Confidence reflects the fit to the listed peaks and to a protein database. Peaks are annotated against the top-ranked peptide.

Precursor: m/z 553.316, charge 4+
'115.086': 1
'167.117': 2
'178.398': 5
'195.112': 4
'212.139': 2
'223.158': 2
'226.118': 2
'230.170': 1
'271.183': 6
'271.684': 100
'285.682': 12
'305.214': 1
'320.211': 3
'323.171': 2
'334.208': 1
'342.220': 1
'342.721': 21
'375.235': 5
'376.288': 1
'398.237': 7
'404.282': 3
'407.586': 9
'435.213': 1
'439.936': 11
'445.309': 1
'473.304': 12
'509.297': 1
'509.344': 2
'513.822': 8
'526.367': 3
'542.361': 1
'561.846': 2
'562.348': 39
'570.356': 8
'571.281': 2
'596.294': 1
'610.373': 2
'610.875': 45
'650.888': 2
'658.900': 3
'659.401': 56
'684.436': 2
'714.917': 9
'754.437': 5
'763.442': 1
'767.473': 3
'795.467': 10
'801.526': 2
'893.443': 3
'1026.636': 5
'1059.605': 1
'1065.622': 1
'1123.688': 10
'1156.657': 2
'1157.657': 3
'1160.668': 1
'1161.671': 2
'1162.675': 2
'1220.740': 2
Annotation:
m/z 801.53: y4
m/z 1026.64: y6
m/z 513.82: y6²⁺
m/z 1123.69: y7
m/z 562.35: y7²⁺
m/z 375.24: y7³⁺
m/z 1220.74: y8
m/z 610.88: y8²⁺
m/z 407.59: y8³⁺
m/z 659.40: y9²⁺
m/z 439.94: y9³⁺
m/z 404.28: b1
m/z 571.28: b2
m/z 893.44: b5
m/z 650.89: y9-NH3²⁺
m/z 714.92: y10-NH3²⁺
m/z 763.44: y11-NH3²⁺
m/z 473.30: b2-H3PO4
m/z 570.36: b3-H3PO4
m/z 795.47: b5-H3PO4
m/z 376.29: a1
m/z 167.12: int PP-CO
m/z 195.11: int PP
m/z 226.12: int PQ
m/z 323.17: int PPQ
m/z 305.21: whole tag
Sequence: [TMTpro]-VS[Phospho]PPQPPPPQPPRK[TMTpro]
Reliability: secure
Mods: a TMTpro tag on the N-terminus, phosphorylation on S2 and a TMTpro tag on K14
Matched intensity: 55%
Source protein: Isoform 5 of Splicing factor 1 (SF1, Q15637-5)
Location: 111-124
Taxon: Homo sapiens
Precursor neutral mass: 2209.235 Da

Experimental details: Source species: Homo sapiens. Recorded for this sample: extract: phosphopeptide enrichment (Fe-NTA). Digestion enzyme: trypsin. Precursors were fragmented using HCD; instrument: Orbitrap Fusion Lumos.